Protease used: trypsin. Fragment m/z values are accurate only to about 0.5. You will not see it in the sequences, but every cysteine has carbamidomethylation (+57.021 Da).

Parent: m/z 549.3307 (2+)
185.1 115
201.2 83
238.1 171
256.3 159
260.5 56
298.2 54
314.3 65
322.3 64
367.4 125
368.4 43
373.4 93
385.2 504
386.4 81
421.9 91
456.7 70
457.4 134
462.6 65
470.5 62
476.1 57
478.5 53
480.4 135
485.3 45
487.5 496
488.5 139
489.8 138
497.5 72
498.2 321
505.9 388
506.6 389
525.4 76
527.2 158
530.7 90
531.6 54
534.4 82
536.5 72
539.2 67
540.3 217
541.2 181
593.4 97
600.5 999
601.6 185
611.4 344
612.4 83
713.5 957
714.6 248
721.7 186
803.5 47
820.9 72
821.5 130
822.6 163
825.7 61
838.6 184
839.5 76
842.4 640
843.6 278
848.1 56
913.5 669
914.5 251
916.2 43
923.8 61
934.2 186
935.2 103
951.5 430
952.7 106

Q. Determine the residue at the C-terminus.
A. Lysine (K).

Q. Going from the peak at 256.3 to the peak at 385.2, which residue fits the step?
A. That is a gap of 128.9, so it matches glutamate (E) (residue mass 129.0).

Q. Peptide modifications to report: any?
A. No reportable modification.

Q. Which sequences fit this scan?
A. SPAEILNLIK
Confidence in the match: firm
Could also be: nothing close

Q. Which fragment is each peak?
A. 185.1: b2; 238.1: b3-H2O; 256.3: b3; 260.5: y2; 373.4: y3; 385.2: b4; 386.4: b4 isotope; 421.9: y7^2+; 457.4: y8^2+; 480.4: b5-H2O; 487.5: y4; 488.5: y4 isotope; 498.2: b5; 505.9: y9^2+; 540.3: p-H2O^2+; 593.4: b6-H2O; 600.5: y5; 601.6: y5 isotope; 611.4: b6; 612.4: b6 isotope; 713.5: y6; 714.6: y6 isotope; 821.5: b8-NH3; 838.6: b8; 839.5: b8 isotope; 842.4: y7; 913.5: y8; 914.5: y8 isotope; 951.5: b9; 952.7: b9 isotope

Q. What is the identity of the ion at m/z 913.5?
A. m/z 913.5 represents y8, namely the last 8 residues (AEILNLIK), charge 1+.

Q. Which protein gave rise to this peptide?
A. Peptidase S8/S53 domain-containing protein (M408DRAFT_326957, A0A0C2XTY7), residues 377 to 386.

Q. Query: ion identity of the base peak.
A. m/z 600.5 represents y5, namely the last 5 residues (LNLIK), charge 1+.

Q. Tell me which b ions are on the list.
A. b2, b3, b4, b5, b6, b8 and b9.